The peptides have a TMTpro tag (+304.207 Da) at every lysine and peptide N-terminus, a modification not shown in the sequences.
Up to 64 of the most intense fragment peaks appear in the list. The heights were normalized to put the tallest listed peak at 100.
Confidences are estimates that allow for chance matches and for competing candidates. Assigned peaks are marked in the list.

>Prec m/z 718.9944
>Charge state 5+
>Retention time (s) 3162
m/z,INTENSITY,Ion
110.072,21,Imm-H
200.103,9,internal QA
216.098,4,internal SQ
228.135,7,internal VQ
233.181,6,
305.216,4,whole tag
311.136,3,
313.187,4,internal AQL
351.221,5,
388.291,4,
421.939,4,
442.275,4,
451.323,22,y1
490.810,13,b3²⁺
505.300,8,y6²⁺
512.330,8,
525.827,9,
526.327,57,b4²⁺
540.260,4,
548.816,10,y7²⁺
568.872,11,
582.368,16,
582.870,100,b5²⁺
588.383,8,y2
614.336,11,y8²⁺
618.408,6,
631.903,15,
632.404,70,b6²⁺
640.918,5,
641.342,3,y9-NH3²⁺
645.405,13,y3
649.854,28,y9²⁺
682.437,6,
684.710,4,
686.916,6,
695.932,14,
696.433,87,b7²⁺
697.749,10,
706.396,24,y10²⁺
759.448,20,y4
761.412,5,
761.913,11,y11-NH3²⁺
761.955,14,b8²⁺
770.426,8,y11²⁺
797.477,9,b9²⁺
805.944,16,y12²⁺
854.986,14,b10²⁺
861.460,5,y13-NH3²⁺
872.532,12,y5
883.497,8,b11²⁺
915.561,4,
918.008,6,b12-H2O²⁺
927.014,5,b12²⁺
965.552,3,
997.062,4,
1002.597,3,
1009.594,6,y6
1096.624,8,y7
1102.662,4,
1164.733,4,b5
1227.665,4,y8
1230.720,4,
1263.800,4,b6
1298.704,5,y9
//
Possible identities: {"KENALVQMADGSQAQLAMSHLNGHK": "secure"}
Mods: only the fixed ones | Monoisotopic mass: 3589.9279 Da | Error: +2.1 ppm | Bonds covered: 22 of 24 | Source protein: Polypyrimidine tract-binding protein 1 (Ptbp1, P17225) | Protein positions: 398-422 | Species: Mus musculus | Order not fixed by the main ion series: K1-N3

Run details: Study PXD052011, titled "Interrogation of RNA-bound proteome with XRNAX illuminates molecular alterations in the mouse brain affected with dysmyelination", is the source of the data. This sample is of Mus musculus origin. Sample conditions: material: whole brain. Digestion of the proteins employed trypsin. Instrument: Q Exactive HF-X, HCD.